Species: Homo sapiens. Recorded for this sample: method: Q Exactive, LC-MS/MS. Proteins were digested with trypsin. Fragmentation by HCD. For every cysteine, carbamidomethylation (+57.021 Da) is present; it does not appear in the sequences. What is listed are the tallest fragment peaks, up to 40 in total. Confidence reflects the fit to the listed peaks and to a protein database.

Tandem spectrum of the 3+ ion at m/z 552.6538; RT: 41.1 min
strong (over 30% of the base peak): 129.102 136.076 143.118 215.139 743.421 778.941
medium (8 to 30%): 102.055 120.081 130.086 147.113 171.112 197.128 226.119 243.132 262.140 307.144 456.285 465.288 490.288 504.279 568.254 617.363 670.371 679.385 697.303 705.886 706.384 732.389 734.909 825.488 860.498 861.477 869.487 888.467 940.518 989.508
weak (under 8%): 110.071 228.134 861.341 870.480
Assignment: VAGASRIIGVDINKDK (confidence 0.99)
Modifications: none
Elemental formula: C71H126N22O23
Monoisotopic mass: 1654.9366 Da
Intensity explained: 55%
Source protein: Alcohol dehydrogenase class-3 (ADH5, P11766)
Position in protein: 213-228
Observed mass: 1654.940 Da
Order not shown by the fragments: S5-G9, N13-K14
Annotated peaks:
- y14^2+, 743.421
- y15^2+, 778.941
- a2, 143.118
- y1-H2O, 129.102
- b2, 171.112
- y1, 147.113
- y1-NH3, 130.086
- y5, 617.363
- y14-NH3^2+, 734.909
- y4, 504.279
- y6, 732.389
- y12^2+, 679.385
- y2, 262.140
- b9, 825.488
- b3, 228.134